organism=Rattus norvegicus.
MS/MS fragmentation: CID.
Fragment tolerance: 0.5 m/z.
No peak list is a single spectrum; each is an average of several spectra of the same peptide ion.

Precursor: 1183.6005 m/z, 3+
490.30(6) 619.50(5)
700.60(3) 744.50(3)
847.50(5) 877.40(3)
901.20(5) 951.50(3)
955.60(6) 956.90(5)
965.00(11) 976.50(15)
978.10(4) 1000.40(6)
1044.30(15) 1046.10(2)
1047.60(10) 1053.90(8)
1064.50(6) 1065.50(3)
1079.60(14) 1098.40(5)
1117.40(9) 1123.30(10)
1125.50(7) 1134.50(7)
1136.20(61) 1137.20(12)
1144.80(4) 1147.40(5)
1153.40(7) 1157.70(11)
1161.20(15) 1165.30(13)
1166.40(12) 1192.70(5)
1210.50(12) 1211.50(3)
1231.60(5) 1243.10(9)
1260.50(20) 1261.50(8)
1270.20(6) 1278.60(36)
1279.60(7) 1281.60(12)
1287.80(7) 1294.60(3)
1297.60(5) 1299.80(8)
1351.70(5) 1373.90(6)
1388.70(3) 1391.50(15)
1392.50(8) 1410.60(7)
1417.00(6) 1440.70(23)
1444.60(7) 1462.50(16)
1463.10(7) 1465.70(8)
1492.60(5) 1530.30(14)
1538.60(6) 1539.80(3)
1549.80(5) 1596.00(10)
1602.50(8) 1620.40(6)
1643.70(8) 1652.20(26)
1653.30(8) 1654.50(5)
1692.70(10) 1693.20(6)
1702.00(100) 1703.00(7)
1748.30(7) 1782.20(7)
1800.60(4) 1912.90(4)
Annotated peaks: y4 at 490.30, y8 at 976.50, y9 at 1123.30, y10 at 1210.50, y11 at 1281.60, y12 at 1410.60, y13 at 1538.60, y15 at 1800.60, y16^2 at 965.00, y17^2 at 1000.40, y18^2 at 1044.30, y19^2 at 1079.60, y20^2 at 1136.20, y22^2 at 1243.10, y23^2 at 1299.80, b9 at 1064.50, b10 at 1165.30, b11 at 1278.60, b12 at 1391.50, b13 at 1462.50, b14 at 1549.80, b20^2 at 1134.50, b24^2 at 1351.70, b26^2 at 1465.70, b27^2 at 1530.30, b28^2 at 1596.00, b29^2 at 1652.20, b30^2 at 1702.00, b10-H2O at 1147.40, b11-H2O at 1260.50, b13-H2O at 1444.60, b20-H2O^2 at 1125.50, b21-H2O^2 at 1161.20, b29-H2O^2 or b29-NH3^2 at 1643.70, b9+i at 1065.50, b10+i at 1166.40, y10+i at 1211.50, b11+i at 1279.60
Putative peptide: FINENVAYLTIIASAQYVQEASFEEVEMLVK
Est. probability: 0.99
Monoisotopic mass: 3547.7796 Da
Intensity explained: 66%
Bond coverage: 21 of 30
Residues the ladder does not order: F1-Y8, Y17-V18, E25-V26